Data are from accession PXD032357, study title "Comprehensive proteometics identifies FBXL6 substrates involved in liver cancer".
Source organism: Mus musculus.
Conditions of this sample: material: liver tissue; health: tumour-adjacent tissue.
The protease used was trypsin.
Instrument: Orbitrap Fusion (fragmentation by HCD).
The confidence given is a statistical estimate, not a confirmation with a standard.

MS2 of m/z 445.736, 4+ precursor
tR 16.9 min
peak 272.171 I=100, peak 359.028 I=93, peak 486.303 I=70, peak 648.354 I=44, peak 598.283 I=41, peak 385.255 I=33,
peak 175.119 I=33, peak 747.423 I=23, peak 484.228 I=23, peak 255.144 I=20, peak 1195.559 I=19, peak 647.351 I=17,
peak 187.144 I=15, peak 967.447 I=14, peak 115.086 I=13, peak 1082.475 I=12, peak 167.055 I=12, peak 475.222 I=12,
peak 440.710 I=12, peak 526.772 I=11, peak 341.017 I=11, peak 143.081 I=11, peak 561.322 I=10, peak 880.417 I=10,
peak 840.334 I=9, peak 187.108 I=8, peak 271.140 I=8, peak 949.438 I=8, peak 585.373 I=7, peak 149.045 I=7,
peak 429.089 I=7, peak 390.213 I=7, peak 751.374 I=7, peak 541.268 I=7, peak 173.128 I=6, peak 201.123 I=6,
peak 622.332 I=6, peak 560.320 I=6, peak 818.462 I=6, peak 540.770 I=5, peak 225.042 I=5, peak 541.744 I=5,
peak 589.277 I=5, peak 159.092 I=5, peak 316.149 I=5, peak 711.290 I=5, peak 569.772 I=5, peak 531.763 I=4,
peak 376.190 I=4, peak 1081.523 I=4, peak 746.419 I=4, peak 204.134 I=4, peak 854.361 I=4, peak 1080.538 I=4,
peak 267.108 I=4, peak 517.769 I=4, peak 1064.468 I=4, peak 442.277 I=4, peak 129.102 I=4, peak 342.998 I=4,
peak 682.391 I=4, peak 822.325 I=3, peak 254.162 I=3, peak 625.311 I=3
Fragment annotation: 175.12 = y1; 272.17 = y2; 385.26 = y3; 486.30 = y4; 585.37 = y5; 622.33 = b4; 751.37 = b5; 376.19 = b5^2+; 880.42 = b6; 440.71 = b6^2+; 967.45 = b7; 484.23 = b7^2+; 1080.54 = b8; 540.77 = b8^2+; 1195.56 = b9; 598.28 = b9^2+; 254.16 = y2-H2O; 255.14 = y2-NH3; 682.39 = y6-H2O; 949.44 = b7-H2O; 475.22 = b7-H2O^2+; 531.76 = b8-H2O^2+; 589.28 = b9-H2O^2+; 173.13 = internal SL-CO; 201.12 = internal SL; 267.11 = internal EH; 316.15 = internal SLD; 541.27 = b8^2+ iso1
Hits:
* IK[GG]EHEESLDVTIPR (very strong, 99%)
Monoisotopic mass: 1778.9163 Da
Cleavages seen: 10 of 13
Residues whose order the peaks leave open: I1-H4